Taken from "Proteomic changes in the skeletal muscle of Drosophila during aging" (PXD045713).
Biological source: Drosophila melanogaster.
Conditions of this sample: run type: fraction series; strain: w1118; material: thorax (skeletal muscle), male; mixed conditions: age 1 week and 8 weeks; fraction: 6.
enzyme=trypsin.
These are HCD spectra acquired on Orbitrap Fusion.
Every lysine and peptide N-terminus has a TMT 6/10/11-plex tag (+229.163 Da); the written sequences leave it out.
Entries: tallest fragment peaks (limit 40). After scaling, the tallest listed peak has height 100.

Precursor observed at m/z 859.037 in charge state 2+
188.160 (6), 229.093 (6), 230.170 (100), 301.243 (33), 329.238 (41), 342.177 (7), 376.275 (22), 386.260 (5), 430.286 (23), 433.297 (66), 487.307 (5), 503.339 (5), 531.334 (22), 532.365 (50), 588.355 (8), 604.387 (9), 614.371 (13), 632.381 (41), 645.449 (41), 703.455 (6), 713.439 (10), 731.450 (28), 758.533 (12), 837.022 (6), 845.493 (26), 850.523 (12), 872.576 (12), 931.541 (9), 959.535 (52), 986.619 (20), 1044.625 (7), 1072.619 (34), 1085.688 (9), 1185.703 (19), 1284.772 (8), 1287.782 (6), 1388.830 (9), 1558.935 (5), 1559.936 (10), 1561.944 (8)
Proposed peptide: VTTTVNNIIVGK (99%)
Modifications: only the fixed ones; Calculated monoisotopic mass: 1716.0551 Da; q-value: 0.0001; Organism: Drosophila melanogaster; Precursor neutral mass: 1716.059 Da
Identified fragments: 230.170 is whole tag, 433.297 is y2+, 959.535 is b7+, 532.365 is y3+, 645.449 is y4+, 329.238 is b1+, 632.381 is b4+, 1072.619 is b8+, 301.243 is a1+, 731.450 is b5+, 845.493 is b6+, 430.286 is b2+, 531.334 is b3+, 376.275 is y1+, 986.619 is y7+, 1185.703 is b9+, 614.371 is b4-H2O+, 850.523 is p-NH3++, 758.533 is y5+, 872.576 is y6+, 713.439 is b5-H2O+, 1388.830 is y11+, 1085.688 is y8+, 931.541 is a7+, 604.387 is a4+, 1284.772 is b10+, 342.177 is NNI internal, 1044.625 is a8+, 703.455 is a5+, 229.093 is NN internal, 1287.782 is y10+, 503.339 is a3+